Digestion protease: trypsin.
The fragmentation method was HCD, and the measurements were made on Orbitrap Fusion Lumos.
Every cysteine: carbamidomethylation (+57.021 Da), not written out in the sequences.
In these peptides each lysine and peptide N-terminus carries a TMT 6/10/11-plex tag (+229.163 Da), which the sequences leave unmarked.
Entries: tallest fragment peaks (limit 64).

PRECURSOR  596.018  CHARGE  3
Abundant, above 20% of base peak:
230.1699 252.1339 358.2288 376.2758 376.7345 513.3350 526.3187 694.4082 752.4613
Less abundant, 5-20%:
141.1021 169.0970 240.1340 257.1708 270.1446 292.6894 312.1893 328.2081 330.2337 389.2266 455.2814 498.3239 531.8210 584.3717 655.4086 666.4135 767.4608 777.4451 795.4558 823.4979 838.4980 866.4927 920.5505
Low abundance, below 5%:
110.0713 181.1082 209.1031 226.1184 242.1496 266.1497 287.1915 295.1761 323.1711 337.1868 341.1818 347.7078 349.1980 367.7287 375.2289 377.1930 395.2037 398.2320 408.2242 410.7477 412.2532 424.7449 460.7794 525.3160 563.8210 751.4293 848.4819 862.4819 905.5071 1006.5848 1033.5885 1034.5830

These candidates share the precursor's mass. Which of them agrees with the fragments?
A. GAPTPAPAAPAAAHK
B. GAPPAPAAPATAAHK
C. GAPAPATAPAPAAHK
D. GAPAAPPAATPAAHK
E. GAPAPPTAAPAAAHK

C, that is, GAPAPATAPAPAAHK. Compare the matched b and y ions: 13 for A, 11 for B, 21 for C, 16 for D and 13 for E.

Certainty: 99%
Marked peaks:
imm. H: 110.0713
int(AP-CO): 141.1021
int(AP): 169.0970
int(AH-CO): 181.1082
int(AH): 209.1031
cleaved tag: 230.1699
int(APA): 240.1340
int(PAT-H2O): 252.1339
y2++: 257.1708
int(PAP): 266.1497
int(PAT): 270.1446
b1: 287.1915
y3++: 292.6894
y4++: 328.2081
a2: 330.2337
int(APAP): 337.1868
int(APAT): 341.1818
b2: 358.2288
y1: 376.2758
y5++: 376.7345
int(PAAH): 377.1930
int(PAPAA): 408.2242
y6++: 412.2532
b3: 455.2814
y7++: 460.7794
a4: 498.3239
y2: 513.3350
b4: 526.3187
y3: 584.3717
y4: 655.4086
a6: 666.4135
b6: 694.4082
y5: 752.4613
a7: 767.4608
b7-H2O: 777.4451
b7: 795.4558
y6: 823.4979
a8: 838.4980
b8-H2O: 848.4819
b8: 866.4927
y7: 920.5505
a10: 1006.5848
b10: 1034.5830